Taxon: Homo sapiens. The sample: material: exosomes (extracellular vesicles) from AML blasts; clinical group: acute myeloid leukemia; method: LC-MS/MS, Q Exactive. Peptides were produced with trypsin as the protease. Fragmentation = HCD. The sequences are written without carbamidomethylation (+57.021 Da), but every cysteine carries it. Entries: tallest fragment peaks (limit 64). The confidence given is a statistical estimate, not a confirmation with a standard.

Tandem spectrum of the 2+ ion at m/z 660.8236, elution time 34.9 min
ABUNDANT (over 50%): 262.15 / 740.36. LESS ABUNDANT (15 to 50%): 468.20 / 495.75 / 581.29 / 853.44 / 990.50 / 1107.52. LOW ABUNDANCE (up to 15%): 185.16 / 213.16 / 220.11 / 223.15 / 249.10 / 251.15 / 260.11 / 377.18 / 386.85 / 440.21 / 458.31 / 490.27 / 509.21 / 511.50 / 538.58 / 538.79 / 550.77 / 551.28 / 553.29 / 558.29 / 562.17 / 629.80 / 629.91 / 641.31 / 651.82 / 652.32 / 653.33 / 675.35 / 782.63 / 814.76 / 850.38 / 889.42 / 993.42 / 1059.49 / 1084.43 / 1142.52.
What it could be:
  AMQHISYLN(deam)SR, probability 99%
Modified residues: deamidation on N9; Elemental formula: C56H89N17O18S; Precursor error: +2.6 ppm; From protein: Calsyntenin-1 (CLSTN1, O94985); Residues: 601-611; Species: Homo sapiens; Precursor neutral mass: 1319.633 Da
Fragment annotation: 223.15 (int(HI-28)); 251.15 (int(HI)); 260.11 (int(MQ)); 262.15 (y2); 377.18 (y3); 440.21 (a4); 468.20 (b4); 490.27 (y4); 495.75 (y8^2); 550.77 (y9-18^2); 551.28 (y9-17^2); 553.29 (a5); 581.29 (b5); 651.82 (precursor-18^2); 652.32 (precursor-17^2); 653.33 (y5); 740.36 (y6); 853.44 (y7); 990.50 (y8); 1059.49 (b9)